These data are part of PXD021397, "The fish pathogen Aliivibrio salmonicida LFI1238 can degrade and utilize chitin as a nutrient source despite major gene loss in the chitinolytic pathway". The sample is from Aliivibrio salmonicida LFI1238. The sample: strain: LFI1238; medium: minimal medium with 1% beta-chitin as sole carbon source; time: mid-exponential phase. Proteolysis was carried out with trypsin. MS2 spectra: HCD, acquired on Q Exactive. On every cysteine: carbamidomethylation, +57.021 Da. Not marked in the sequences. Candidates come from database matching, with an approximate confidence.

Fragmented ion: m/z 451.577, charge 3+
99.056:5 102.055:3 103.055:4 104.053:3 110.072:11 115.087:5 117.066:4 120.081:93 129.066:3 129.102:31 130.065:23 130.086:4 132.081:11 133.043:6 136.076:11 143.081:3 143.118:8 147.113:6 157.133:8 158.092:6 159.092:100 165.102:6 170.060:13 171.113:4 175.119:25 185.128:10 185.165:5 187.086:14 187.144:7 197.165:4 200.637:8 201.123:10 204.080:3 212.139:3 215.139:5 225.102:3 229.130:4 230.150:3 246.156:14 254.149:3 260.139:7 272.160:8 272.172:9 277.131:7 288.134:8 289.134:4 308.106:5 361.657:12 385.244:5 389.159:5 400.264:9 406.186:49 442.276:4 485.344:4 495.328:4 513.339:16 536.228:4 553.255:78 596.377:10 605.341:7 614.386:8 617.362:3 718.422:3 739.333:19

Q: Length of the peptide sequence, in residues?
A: 11 residues.

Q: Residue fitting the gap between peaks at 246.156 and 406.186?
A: Observed difference: 160.030. Matching residue: cysteine (C) with carbamidomethylation. Residue mass: 160.031.

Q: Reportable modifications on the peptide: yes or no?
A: No, none.

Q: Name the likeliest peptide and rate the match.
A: KTLGLTWFCAR (confidence 99%)

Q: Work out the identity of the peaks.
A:
159.092 imm W
120.081 imm F
553.255 y4
406.186 y3
175.119 y1
739.333 y5
513.339 b5
246.156 y2
361.657 y5-NH3 2+
596.377 b6-H2O
272.160 int TLG
143.118 int LG-CO
614.386 b6
288.134 int TW
277.131 y4 2+
187.144 int TL-CO
260.139 int TW-CO
158.092 y1-NH3
133.043 imm C(cam)
308.106 int FC
389.159 y3-NH3
215.139 int TL
385.244 int TLGL
229.130 y2-NH3
485.344 a5
536.228 y4-NH3
171.113 int LG
495.328 b5-H2O
230.150 b2
212.139 b2-H2O
254.149 int TLG-H2O